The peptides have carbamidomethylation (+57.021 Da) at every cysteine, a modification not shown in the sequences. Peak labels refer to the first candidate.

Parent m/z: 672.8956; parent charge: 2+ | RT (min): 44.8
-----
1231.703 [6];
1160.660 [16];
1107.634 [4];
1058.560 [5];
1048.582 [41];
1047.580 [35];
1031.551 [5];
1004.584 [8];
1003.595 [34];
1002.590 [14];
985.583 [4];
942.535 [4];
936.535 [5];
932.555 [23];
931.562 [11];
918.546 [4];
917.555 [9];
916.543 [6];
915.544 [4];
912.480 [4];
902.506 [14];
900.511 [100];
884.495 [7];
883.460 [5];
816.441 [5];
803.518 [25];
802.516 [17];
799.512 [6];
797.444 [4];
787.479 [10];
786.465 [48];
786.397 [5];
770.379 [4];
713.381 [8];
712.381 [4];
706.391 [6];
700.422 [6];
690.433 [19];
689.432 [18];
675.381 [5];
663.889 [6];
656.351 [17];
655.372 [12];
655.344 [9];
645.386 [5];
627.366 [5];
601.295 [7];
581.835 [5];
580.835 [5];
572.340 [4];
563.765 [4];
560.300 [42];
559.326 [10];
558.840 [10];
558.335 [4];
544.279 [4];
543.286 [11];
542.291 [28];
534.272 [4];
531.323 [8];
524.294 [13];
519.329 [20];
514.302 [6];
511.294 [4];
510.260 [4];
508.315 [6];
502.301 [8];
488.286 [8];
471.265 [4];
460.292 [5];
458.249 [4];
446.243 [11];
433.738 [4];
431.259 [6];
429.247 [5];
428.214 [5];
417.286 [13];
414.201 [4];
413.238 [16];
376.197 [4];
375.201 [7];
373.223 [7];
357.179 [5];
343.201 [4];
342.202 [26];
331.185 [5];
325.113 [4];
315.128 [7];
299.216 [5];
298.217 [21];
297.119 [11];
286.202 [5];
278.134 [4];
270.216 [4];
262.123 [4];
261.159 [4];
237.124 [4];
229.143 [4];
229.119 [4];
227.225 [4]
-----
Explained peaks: {"431.259": "y4", "560.300": "y5", "786.465": "y7", "900.511": "y8", "1047.580": "y9", "524.294": "y9²⁺", "1160.660": "y10", "580.835": "y10²⁺", "1231.703": "y11", "559.326": "b5", "656.351": "y6-NH3", "542.291": "b5-NH3", "655.372": "b6-NH3", "270.216": "a3", "663.889": "precursor-H2O²⁺", "297.119": "int(ENA-H2O)", "315.128": "int(ENA)", "375.201": "int(LFN)", "428.214": "int(IENA)", "488.286": "int(LFNI)", "1048.582": "y9 13C"}
Proposed peptide: IALFNIIENAVK
Reliability: very high
Modified residues: none
Elemental formula: C63H105N15O17
Matched intensity: 41%
Bonds covered: 7 of 11
Neutral mass: 1343.777 Da

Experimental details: The sample was taken from Flavobacterium sp. F52. Conditions of this sample: strain: DSM2064 (UW101); material: whole cells; medium: minimal A medium with glucose. The peptides come from proteins digested with trypsin. Acquired on Orbitrap Fusion.